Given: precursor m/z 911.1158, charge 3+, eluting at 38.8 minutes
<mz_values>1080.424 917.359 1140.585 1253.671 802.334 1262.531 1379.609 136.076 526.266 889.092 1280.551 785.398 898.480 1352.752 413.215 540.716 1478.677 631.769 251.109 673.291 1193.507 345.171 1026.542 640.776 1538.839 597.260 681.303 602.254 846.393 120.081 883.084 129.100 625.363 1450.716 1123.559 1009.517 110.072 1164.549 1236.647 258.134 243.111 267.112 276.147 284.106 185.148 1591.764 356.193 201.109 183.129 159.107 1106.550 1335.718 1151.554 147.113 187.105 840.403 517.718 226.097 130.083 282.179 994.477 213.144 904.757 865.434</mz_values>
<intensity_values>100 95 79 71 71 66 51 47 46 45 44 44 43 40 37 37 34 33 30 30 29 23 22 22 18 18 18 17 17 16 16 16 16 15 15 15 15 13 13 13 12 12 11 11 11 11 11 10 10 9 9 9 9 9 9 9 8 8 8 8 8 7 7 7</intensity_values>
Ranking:
1) (+57.02)-RMPC(+57.02)AEDYLSVVLNQLC(+57.02)VLHEK (about even, 50%)
2) RM(+57.02)PC(+57.02)AEDYLSVVLNQLC(+57.02)VLHEK (less likely, 25%)
3) other (less likely, 25%)
Fragment assignments for the first candidate: 110.072 [imm. H], 136.076 [imm. Y], 147.113 [y1], 243.111 [NQ internal], 267.112 [HE internal], 345.171 [b2], 356.193 [LNQ internal], 413.215 [y3], 540.716 [b8++], 597.260 [b9++], 602.254 [b4], 625.363 [y5], 631.769 [b10-H2O++], 640.776 [b10++], 673.291 [b5], 681.303 [b11-H2O++], 785.398 [y6], 802.334 [b6], 898.480 [y7], 917.359 [b7], 1009.517 [y8-NH3], 1026.542 [y8], 1080.424 [b8], 1123.559 [y9-NH3], 1140.585 [y9], 1151.554 [b19-NH3++], 1193.507 [b9], 1236.647 [y10-NH3], 1253.671 [y10], 1262.531 [b10-H2O], 1280.551 [b10], 1335.718 [y11-NH3], 1379.609 [b11], 1478.677 [b12], 1538.839 [y13], 1591.764 [b13]

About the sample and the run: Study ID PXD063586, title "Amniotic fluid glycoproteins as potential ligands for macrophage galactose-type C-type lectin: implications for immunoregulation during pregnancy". The sample was prepared from Homo sapiens. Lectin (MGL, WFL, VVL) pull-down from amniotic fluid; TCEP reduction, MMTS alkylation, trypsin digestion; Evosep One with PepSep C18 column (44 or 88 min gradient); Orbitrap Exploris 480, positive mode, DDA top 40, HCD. The sample: material: amniotic fluid. The protein sample was treated with trypsin for digestion. Instrument for these spectra: Orbitrap Exploris 480.